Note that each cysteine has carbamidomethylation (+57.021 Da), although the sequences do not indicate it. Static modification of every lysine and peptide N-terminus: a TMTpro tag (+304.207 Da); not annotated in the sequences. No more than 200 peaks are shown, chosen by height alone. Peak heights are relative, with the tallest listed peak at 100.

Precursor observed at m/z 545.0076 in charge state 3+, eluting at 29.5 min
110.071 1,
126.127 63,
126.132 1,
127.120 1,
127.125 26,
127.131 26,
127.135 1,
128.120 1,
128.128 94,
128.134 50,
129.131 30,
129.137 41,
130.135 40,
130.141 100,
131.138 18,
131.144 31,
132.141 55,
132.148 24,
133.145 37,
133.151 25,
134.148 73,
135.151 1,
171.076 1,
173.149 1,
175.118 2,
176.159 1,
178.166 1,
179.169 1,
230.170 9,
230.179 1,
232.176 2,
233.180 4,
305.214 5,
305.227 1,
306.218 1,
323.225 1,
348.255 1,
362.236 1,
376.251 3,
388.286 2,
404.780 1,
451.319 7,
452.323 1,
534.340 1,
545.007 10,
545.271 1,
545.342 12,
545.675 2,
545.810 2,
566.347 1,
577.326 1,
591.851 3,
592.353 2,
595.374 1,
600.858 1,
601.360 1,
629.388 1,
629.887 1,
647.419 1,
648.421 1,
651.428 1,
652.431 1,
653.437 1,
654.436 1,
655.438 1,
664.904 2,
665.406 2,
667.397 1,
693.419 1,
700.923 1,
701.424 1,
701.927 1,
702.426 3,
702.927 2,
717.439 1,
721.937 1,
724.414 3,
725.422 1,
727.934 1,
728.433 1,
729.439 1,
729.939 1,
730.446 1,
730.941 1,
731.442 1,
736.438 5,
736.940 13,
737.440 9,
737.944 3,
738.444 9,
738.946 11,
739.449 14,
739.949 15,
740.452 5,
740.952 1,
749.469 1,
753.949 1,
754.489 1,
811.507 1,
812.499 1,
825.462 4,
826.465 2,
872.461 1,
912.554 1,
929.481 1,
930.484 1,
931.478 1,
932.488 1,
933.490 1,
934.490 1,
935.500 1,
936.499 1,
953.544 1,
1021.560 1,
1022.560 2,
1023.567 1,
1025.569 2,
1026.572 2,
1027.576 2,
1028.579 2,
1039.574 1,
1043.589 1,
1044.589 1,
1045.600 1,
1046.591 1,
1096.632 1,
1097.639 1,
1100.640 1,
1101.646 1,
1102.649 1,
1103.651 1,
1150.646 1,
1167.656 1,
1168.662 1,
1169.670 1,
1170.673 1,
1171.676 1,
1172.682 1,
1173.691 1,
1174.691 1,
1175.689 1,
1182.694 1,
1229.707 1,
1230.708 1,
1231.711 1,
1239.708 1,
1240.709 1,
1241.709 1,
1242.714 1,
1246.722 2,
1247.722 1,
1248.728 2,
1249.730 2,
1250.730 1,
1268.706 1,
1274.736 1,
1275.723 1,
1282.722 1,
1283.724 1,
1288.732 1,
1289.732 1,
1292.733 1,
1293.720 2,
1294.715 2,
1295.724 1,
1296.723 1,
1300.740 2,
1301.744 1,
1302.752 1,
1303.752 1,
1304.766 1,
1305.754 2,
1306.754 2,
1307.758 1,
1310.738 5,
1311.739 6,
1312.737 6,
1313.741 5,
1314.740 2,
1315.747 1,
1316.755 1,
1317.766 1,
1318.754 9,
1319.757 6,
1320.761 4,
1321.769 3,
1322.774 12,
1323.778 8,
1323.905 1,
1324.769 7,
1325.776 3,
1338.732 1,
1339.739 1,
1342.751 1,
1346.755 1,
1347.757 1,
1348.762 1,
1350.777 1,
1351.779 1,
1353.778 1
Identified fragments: reporter ion (126.127); reporter ion (126.132); reporter ion (127.120); reporter ion (127.125); reporter ion (127.131); reporter ion (127.135); reporter ion (128.128); reporter ion (128.134); reporter ion (129.131); reporter ion (129.137); reporter ion (130.135); reporter ion (130.141); reporter ion (131.138); reporter ion (131.144); reporter ion (132.141); reporter ion (132.148); reporter ion (133.145); reporter ion (133.151); reporter ion (134.148); reporter ion (135.151); whole tag (305.214); whole tag M+1 (306.218); a1 (348.255); b1 (376.251); b2^2 (404.780); y1 (451.319); y1 M+1 (452.323); b5^2 (534.340); precursor^3 (545.007); precursor^3 M+1 (545.342); precursor^3 M+2 (545.675); y2 (566.347); b6^2 (591.851); b6^2 M+1 (592.353); y6^2 (629.388); y6^2 M+1 (629.887); y3 (667.397); y4 (724.414); y4 M+1 (725.422); y5 (825.462); y5 M+1 (826.465); b6 (1182.694)
Peptide candidates:
  AKTGTDK, 90%
PTMs: only the fixed ones; Chemical formula: C53[13C]21H128N12[15N]6O21; Error: -1.1 ppm; Cleavages seen: 6 of 6; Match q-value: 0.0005; Taxon: Homo sapiens; Observed mass: 1632.001 Da; Residues the ladder does not order: none

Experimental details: Origin (species): Homo sapiens. Digestion: trypsin. The measurements used Orbitrap Exploris 480 as the mass spectrometer and HCD for fragmentation.